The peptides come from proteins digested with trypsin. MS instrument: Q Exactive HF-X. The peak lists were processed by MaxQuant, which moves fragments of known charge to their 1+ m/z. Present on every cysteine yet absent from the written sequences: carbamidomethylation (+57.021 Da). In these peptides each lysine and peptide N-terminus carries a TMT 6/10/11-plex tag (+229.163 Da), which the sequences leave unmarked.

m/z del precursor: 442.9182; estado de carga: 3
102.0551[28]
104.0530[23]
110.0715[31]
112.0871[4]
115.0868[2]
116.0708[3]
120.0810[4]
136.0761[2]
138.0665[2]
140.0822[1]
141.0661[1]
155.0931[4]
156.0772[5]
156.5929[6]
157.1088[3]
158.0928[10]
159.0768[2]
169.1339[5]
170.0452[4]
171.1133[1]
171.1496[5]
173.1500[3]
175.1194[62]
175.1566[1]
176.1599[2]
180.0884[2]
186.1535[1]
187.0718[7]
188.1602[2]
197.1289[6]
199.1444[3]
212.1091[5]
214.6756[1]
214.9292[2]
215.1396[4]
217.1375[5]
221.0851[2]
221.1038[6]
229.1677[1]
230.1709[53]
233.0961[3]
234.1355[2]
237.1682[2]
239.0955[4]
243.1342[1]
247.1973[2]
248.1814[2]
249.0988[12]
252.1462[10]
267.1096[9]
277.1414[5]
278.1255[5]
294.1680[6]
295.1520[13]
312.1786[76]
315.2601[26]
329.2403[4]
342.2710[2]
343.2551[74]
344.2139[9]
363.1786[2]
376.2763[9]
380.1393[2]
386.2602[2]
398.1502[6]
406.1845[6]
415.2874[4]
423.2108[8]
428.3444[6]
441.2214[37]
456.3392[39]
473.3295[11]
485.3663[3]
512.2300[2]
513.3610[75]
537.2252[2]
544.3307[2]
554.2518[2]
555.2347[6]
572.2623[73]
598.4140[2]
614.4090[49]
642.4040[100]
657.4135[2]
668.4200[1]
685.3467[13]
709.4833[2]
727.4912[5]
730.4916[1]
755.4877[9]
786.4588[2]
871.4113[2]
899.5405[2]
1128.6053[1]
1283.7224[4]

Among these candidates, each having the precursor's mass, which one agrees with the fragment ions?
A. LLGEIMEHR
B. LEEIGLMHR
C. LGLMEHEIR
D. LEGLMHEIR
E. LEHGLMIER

A, i.e. LLGEIMEHR.

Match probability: 99%
Matched peaks: 102.06 -> imm. E | 104.05 -> imm. M | 110.07 -> imm. H | 112.09 -> imm. R-17 | 156.59 -> y2^2 | 157.11 -> y1-18 | 158.09 -> y1-17 | 159.08 -> int. GE-28 | 171.11 -> int. LG | 175.12 -> y1 | 187.07 -> int. GE | 212.11 -> y3-18^2 | 215.14 -> int. EI-28 | 230.17 -> intact tag | 243.13 -> int. EI | 249.10 -> int. EH-18 | 267.11 -> int. EH | 294.17 -> y2-18 | 295.15 -> y2-17 | 312.18 -> y2 | 315.26 -> a1 | 343.26 -> b1 | 380.14 -> int. MEH-18 | 398.15 -> int. MEH | 423.21 -> y3-18 | 428.34 -> a2 | 441.22 -> y3 | 456.34 -> b2 | 485.37 -> a3 | 513.36 -> b3 | 554.25 -> y4-18 | 555.23 -> y4-17 | 572.26 -> y4 | 614.41 -> a4 | 642.40 -> b4 | 685.35 -> y5 | 727.49 -> a5 | 755.49 -> b5 | 871.41 -> y7